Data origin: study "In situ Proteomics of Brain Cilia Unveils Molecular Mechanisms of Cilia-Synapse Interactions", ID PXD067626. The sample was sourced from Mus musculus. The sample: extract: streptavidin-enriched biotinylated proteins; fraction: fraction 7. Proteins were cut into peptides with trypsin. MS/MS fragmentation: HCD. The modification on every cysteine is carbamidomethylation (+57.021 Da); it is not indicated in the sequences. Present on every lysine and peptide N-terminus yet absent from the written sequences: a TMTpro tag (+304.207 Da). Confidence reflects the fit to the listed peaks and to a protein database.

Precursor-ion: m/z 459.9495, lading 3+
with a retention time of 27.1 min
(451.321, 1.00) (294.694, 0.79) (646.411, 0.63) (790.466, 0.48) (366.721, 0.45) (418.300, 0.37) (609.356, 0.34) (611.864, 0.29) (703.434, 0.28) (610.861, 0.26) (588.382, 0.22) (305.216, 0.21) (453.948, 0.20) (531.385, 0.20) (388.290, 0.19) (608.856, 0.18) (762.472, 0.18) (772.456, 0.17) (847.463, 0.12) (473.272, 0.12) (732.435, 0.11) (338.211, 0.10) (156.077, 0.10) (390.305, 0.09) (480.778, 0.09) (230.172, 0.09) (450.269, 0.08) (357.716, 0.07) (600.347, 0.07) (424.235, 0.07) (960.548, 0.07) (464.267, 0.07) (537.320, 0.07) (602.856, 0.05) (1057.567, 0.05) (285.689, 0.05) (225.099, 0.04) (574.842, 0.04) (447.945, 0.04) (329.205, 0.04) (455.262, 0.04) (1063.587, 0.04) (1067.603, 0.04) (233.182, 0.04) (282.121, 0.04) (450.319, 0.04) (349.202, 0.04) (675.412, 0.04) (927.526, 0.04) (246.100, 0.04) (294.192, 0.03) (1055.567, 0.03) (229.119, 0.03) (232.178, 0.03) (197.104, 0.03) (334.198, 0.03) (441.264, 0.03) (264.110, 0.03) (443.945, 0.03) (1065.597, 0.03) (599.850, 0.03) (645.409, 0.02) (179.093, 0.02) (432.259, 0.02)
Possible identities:
  LIDGSHK (prob. 0.99)
PTMs: only the fixed ones
Formula: C49[13C]14H106N12[15N]4O17
Explained intensity: 71%
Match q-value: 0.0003
Observed mass: 1376.827 Da
Peak labels:
(451.321, 1.00)[y1+] (294.694, 0.79)[y2++] (646.411, 0.63)[b3+] (790.466, 0.48)[b5+] (366.721, 0.45)[y4++] (418.300, 0.37)[b1+] (609.356, 0.34)[unassigned] (611.864, 0.29)[unassigned] (703.434, 0.28)[b4+] (610.861, 0.26)[unassigned] (588.382, 0.22)[y2+] (305.216, 0.21)[whole tag] (453.948, 0.20)[precursor-H2O+++] (531.385, 0.20)[b2+] (388.290, 0.19)[unassigned] (608.856, 0.18)[unassigned] (762.472, 0.18)[a5+] (772.456, 0.17)[b5-H2O+] (847.463, 0.12)[y5+] (473.272, 0.12)[unassigned] (732.435, 0.11)[y4+] (338.211, 0.10)[y3++] (156.077, 0.10)[unassigned] (390.305, 0.09)[a1+] (480.778, 0.09)[y6++] (230.172, 0.09)[unassigned] (450.269, 0.08)[unassigned] (357.716, 0.07)[y4-H2O++] (600.347, 0.07)[unassigned] (424.235, 0.07)[y5++] (960.548, 0.07)[y6+] (464.267, 0.07)[b6++] (537.320, 0.07)[unassigned] (602.856, 0.05)[unassigned] (1057.567, 0.05)[unassigned] (285.689, 0.05)[unassigned] (225.099, 0.04)[internal SH] (574.842, 0.04)[unassigned] (447.945, 0.04)[unassigned] (329.205, 0.04)[y3-H2O++] (455.262, 0.04)[b6-H2O++] (1063.587, 0.04)[unassigned] (1067.603, 0.04)[unassigned] (233.182, 0.04)[unassigned] (282.121, 0.04)[internal GSH] (450.319, 0.04)[unassigned] (349.202, 0.04)[unassigned] (675.412, 0.04)[y3+] (927.526, 0.04)[b6+] (246.100, 0.04)[unassigned] (294.192, 0.03)[unassigned] (1055.567, 0.03)[unassigned] (229.119, 0.03)[internal ID] (232.178, 0.03)[unassigned] (197.104, 0.03)[internal SH-CO] (334.198, 0.03)[unassigned] (441.264, 0.03)[unassigned] (264.110, 0.03)[internal GSH-H2O] (443.945, 0.03)[unassigned] (1065.597, 0.03)[unassigned] (599.850, 0.03)[unassigned] (645.409, 0.02)[unassigned] (179.093, 0.02)[unassigned] (432.259, 0.02)[unassigned]